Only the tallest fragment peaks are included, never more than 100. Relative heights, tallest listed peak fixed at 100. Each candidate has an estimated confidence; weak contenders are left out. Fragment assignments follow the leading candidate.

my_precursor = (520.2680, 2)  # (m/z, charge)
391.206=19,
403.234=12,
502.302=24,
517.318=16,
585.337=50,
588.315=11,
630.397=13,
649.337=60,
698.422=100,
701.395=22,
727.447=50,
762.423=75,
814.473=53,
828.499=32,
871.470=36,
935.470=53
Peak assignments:
* 403.234 = y3
* 502.302 = y4
* 585.337 = y5-CH4SO
* 649.337 = y5
* 698.422 = y6-CH4SO
* 762.423 = y6
Proposed peptides:
1. NYLM[+15.9949]VDIR, 99%
Mods: oxidation on M4
Chemical formula: C45H74N12O14S
Theoretical neutral mass: 1038.5168 Da
Error: +4.5 ppm
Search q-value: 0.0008

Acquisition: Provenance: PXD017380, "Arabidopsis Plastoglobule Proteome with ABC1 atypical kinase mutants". The sample originates from Arabidopsis thaliana. Experimental condition: strain: Col-0; time: 2.5 weeks growth; medium: soil, 16 hour photoperiod. Enzyme: trypsin. Instrument for these spectra: Q Exactive.